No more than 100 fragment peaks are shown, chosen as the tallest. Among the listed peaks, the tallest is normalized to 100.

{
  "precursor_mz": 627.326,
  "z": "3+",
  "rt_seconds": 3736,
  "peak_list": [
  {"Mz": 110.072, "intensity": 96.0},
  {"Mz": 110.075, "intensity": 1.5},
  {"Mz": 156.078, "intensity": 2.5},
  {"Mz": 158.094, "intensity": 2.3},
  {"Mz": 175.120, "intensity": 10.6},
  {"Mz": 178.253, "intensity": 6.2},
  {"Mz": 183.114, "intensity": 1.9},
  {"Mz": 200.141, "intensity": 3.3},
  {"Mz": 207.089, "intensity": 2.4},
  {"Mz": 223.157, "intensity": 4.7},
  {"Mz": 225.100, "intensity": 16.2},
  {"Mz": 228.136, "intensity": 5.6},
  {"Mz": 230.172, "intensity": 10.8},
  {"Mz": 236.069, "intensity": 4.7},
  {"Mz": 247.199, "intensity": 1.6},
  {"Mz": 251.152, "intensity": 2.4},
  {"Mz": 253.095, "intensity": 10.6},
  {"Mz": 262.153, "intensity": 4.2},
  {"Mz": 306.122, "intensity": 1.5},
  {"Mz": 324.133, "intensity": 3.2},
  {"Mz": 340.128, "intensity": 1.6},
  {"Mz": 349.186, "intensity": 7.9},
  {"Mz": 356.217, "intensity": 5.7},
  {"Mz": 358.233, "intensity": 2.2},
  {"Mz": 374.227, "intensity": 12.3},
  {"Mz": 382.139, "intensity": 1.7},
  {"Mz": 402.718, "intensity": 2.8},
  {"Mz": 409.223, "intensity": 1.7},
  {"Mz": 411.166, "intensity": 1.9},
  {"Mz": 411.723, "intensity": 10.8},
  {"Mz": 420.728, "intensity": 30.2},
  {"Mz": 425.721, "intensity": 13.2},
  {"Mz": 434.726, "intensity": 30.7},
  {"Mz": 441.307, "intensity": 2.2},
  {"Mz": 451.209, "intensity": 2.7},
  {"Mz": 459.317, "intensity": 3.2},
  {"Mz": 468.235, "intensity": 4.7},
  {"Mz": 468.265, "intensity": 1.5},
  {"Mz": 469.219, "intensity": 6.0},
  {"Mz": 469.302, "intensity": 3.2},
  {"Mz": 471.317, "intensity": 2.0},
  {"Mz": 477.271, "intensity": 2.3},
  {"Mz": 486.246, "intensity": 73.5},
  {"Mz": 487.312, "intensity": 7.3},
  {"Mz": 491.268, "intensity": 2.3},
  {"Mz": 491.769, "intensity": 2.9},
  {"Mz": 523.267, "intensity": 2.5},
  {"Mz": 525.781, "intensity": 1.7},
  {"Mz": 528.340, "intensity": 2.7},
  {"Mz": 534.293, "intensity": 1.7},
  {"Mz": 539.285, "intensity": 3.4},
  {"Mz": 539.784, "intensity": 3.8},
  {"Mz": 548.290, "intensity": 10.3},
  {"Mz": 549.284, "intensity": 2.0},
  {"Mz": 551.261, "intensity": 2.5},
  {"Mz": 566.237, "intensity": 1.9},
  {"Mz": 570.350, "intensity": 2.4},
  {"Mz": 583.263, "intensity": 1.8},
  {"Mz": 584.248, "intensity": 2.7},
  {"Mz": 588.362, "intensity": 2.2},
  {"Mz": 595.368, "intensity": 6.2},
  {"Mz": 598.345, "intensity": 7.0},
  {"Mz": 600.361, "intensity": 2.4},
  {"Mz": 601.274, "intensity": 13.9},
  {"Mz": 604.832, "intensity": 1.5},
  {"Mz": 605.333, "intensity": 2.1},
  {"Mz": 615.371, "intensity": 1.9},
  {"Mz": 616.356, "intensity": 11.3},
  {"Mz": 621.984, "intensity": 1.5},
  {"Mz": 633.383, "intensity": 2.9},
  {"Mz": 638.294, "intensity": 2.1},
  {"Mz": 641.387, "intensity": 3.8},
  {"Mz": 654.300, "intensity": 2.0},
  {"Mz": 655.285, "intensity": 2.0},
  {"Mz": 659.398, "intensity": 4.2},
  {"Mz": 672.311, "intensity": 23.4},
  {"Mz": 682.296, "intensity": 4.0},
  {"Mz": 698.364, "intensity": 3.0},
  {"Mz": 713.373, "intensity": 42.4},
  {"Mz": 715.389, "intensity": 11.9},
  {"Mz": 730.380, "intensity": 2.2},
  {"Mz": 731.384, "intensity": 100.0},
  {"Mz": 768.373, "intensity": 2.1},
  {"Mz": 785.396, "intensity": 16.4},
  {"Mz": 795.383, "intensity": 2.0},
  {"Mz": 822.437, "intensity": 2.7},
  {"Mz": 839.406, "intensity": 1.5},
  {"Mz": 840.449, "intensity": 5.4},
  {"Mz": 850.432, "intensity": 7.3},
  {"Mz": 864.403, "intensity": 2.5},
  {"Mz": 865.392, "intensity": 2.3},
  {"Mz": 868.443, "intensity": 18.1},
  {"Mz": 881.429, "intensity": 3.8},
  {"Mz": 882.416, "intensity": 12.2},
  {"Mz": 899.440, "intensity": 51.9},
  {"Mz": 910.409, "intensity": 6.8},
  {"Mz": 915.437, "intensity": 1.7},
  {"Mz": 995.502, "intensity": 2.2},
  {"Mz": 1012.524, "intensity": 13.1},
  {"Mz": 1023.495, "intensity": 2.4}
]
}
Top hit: no peptide assigned

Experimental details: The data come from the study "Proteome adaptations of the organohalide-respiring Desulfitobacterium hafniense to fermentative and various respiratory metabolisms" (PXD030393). Sample source (organism): Desulfitobacterium hafniense DCB-2. Conditions of this sample: strain: DCB-2; material: cells; extract: OFF-Gel peptide fraction; fraction: 04. The protease here was trypsin. Setup: Orbitrap Fusion Lumos, HCD.